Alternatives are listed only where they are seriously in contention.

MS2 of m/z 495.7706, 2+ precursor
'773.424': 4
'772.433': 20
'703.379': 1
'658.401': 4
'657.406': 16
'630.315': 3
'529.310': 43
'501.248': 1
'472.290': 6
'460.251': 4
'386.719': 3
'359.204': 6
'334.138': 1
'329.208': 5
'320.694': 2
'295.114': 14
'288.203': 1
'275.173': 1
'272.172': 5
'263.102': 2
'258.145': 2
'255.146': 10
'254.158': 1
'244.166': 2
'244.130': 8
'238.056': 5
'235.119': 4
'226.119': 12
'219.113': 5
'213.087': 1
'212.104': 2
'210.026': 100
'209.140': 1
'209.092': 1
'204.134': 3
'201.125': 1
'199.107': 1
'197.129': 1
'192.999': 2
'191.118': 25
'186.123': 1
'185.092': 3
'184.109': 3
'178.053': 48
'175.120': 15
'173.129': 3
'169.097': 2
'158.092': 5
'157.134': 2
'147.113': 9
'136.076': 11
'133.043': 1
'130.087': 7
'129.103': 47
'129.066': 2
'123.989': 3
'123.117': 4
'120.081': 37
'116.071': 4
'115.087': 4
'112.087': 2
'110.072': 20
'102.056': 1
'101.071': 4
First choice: AFDKGLSPR (99%)
Share of listed intensity explained: 37% | Bonds covered: 8 of 8 | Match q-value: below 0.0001 | Source protein: Probable ATP-citrate synthase subunit 1 (B14D6.310, Q8X097) | Position in protein: 505-513 | Protein's organism: Neurospora crassa | Precursor neutral mass: 989.527 Da | Residues whose order the peaks leave open: none
Fragment matches: {"y1": 175.120, "y2": 272.172, "y3": 359.204, "y4": 472.290, "y5": 529.310, "y6": 657.406, "y6²⁺": 329.208, "y7": 772.433, "y7²⁺": 386.719, "y8²⁺": 460.251, "b2": 219.113, "b3": 334.138, "y1-NH3": 158.092, "y2-NH3": 255.146, "y6-NH3²⁺": 320.694, "b5-H2O": 501.248, "a2": 191.118, "internal GLS": 258.145, "Imm-R-NH3": 112.087, "Imm-F": 120.081}

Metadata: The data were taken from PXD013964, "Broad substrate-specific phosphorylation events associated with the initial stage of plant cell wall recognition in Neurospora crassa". The biological source of the sample is Neurospora crassa. Protease used: trypsin. Recorded on Q Exactive.